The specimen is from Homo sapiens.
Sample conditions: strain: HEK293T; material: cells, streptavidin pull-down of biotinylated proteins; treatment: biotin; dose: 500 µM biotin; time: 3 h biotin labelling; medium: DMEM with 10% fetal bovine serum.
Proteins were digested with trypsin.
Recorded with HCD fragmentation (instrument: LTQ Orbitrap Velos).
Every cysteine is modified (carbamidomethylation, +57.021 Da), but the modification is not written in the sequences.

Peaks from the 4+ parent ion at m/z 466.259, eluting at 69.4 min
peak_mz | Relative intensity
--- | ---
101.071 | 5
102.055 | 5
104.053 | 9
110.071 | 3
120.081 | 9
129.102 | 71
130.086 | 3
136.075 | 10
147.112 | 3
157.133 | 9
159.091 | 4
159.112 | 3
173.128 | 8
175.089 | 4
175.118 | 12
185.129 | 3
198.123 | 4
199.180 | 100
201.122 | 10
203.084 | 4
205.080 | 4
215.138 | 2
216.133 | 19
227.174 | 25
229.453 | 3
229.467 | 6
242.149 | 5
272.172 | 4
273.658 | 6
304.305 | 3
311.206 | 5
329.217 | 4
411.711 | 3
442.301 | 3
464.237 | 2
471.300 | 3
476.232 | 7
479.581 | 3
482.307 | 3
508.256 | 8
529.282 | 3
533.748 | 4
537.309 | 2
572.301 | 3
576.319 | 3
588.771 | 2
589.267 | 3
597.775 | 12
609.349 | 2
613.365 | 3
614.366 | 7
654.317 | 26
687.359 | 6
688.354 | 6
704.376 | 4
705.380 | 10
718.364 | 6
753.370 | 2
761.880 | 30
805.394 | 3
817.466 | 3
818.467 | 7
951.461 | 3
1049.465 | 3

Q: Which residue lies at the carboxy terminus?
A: The residue is arginine (R).

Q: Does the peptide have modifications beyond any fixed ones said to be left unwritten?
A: None to report.

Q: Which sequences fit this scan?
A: {"LLISKLQDEFENRTR": "99%"}

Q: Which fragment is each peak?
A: 199.180 a2 | 761.880 y12++ | 654.317 y10++ | 227.174 b2 | 216.133 internal-SK | 597.775 y9++ | 175.118 y1 | 201.122 internal-IS | 120.081 imm F | 173.128 internal-IS-CO | 508.256 y12+++ | 476.232 y7++ | 718.364 y11++ | 273.658 y4++ | 242.149 internal-LQ | 311.206 internal-ISK-H2O | 101.071 imm Q | 102.055 imm E | 533.748 y8++ | 329.217 internal-ISK | 198.123 internal-SK-H2O | 589.267 y9-NH3++ | 411.711 y6++ | 442.301 internal-LISK | 529.282 y4-NH3 | 1049.465 y8-NH3 | 805.394 y6-NH3 | 951.461 y7 | 588.771 y9-H2O++ | 753.370 y12-NH3++

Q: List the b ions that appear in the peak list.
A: b2.

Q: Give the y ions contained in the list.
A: y1, y4, y6, y7, y8, y9, y10, y11 and y12.